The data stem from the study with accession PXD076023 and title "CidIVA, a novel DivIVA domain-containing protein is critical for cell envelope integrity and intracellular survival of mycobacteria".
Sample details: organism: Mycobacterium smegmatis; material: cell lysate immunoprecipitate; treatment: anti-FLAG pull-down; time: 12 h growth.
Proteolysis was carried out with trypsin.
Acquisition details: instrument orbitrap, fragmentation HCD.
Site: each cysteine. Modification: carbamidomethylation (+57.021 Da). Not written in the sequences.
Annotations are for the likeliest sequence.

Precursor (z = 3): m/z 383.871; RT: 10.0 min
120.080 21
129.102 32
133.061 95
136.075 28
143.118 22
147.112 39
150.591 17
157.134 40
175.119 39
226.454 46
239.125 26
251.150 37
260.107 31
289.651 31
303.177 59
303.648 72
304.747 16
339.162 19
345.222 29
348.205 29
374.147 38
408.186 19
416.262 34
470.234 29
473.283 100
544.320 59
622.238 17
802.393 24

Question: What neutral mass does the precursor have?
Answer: Multiplying (m/z − 1.00728) by 3 gives a neutral mass of 1148.591 Da.

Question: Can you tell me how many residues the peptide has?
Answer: 10 residues.

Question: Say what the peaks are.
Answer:
175.119  y1 +R
303.177  y2 +Q
416.262  y3 +L
473.283  y4 +G
544.320  y5 +A
802.393  y7 +EE
470.234  y8++ +H
348.205  b3 +PLH
239.125  b4++ +E
303.648  b5++ +E
339.162  b6++ +A
251.150  internal LH

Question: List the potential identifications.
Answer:
- PLHEEAGLQR (0.99)

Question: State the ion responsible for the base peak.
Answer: The peak at m/z 473.283 belongs to y4, i.e. the last 4 residues (GLQR), charge 1+.

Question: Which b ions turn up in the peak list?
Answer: b3, b4, b5 and b6.